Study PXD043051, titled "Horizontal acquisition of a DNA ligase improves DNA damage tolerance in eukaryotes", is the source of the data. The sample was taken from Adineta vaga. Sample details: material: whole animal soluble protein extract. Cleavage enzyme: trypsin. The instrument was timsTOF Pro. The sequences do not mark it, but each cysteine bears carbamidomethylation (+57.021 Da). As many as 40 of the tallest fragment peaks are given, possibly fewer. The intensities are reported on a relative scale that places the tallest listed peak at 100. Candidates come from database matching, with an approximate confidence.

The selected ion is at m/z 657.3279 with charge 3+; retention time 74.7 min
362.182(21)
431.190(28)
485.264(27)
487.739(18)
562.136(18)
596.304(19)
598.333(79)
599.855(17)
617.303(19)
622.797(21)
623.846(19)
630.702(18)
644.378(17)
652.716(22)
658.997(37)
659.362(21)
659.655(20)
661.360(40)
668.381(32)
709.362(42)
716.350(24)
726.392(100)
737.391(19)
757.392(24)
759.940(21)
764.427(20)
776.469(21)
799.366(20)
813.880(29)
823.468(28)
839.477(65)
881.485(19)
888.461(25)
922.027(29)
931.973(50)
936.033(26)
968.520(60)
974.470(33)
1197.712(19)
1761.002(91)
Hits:
1. QDKLDECLELQLFYR, highly likely, 90%
Mods: only the fixed ones | Molecular formula: C87H136N22O28S | Calculated monoisotopic mass: 1968.9615 Da | Cleavages seen: 4 of 14 | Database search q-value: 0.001 | Measured neutral mass: 1968.962 Da | Order not fixed by the main ion series: Q1-L8, L12-R15
Identified fragments: 726.392 y5, 598.333 y4, 839.477 y6, 968.520 y7, 709.362 y5-NH3, 622.797 b10++